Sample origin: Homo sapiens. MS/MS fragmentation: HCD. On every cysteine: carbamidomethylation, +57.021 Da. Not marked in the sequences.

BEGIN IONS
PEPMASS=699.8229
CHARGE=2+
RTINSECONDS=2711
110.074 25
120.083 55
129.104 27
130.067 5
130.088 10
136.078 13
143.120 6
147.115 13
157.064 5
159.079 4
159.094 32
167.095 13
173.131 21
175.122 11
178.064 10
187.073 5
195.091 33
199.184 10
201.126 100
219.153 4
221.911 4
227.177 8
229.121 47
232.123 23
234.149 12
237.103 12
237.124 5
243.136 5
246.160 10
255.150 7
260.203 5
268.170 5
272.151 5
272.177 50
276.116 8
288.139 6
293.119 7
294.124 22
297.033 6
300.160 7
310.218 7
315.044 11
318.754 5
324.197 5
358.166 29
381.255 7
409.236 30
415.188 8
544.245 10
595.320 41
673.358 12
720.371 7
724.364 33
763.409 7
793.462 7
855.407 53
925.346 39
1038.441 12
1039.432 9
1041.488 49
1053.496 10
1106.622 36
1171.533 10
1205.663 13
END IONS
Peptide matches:
* DLEWMEWHPR 99%
Modifications: none
Monoisotopic mass: 1397.6187 Da
Error: +9.0 ppm
Matched intensity: 47%
Protein: Angio-associated migratory cell protein (AAMP, Q13685)
Order taken from the database: D1-L2
Annotated peaks:
imm H	110.074
imm W	159.094
y(1)	175.122
a(2)	201.126
b(2)	229.121
internal LE	243.136
y(2)-NH3	255.150
y(2)	272.177
b(3)	358.166
y(3)	409.236
b(4)	544.245
y(4)	595.320
y(5)	724.364
y(6)	855.407
y(7)	1041.488